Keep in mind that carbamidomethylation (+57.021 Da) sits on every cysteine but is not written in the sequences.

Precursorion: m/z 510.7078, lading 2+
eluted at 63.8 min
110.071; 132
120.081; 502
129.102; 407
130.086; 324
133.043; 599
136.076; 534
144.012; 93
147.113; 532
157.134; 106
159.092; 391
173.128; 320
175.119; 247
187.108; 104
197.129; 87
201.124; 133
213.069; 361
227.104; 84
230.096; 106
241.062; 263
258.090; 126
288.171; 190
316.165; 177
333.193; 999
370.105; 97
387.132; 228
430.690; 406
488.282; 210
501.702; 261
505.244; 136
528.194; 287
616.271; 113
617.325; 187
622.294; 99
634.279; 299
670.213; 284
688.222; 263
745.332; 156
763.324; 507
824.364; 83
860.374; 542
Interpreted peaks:
mz,ion
147.11,y1 +K
333.19,y2 +W
505.24,y4 +GD
634.28,y5 +E
763.32,y6 +E
860.37,y7 +P
430.69,y7(2+)
258.09,b2 +CP
387.13,b3 +E
688.22,b6 +EGD
129.10,y1-18
130.09,y1-17
316.17,y2-17
616.27,y5-18
670.21,b6-18
133.04,a1
230.10,a2
501.70,precursor-18(2+)
227.10,int PE
528.19,int PEEGD
159.09,imm. W
Peptide call: CPEEGDWK (confidence 0.99)
PTMs: only the fixed ones
Elemental formula: C43H61N11O16S
Precursor mass error: -0.8 ppm
Matched intensity: 64%
Bond coverage: 6 of 7
Termini: one end was not made by the enzyme
Order not fixed by the main ion series: G5-D6

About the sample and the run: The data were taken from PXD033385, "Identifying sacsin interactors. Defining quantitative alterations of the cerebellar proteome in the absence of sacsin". Organisms in this study: Homo sapiens and Mus musculus. Sample details: strain: C57BL/6; material: cerebellum; genotype: Sacs knockout; extract: whole tissue lysate (8 M urea); method: Orbitrap Exploris 480. Digest: trypsin. Precursor fragmentation: HCD.